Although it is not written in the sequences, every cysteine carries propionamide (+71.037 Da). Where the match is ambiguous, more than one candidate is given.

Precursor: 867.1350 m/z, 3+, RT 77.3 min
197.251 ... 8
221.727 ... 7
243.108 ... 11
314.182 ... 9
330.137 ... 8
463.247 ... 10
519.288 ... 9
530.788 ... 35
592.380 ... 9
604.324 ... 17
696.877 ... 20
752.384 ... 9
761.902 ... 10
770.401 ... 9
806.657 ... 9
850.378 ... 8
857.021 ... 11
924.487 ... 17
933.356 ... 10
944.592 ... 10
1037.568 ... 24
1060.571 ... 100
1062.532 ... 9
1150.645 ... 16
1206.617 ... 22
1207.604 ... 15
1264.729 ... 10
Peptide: LSQERPNVLLNQFPCESLLTVK, 60%
Matched peaks:
- y9, 1060.57
- y9^2, 530.79
- y10^2, 604.32
- b8, 924.49
- b9, 1037.57
- b9^2, 519.29
- b10, 1150.65
- b12^2, 696.88
- b13-17^2, 761.90
- internal NQ, 243.11

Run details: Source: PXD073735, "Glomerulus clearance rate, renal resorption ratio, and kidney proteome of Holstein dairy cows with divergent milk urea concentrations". Sample origin: Bos taurus. Sample details: strain: German Holstein; material: kidney cortex and medulla; medium: total mixed ration, 15% crude protein. Protease: trypsin. Run on Q Exactive HF.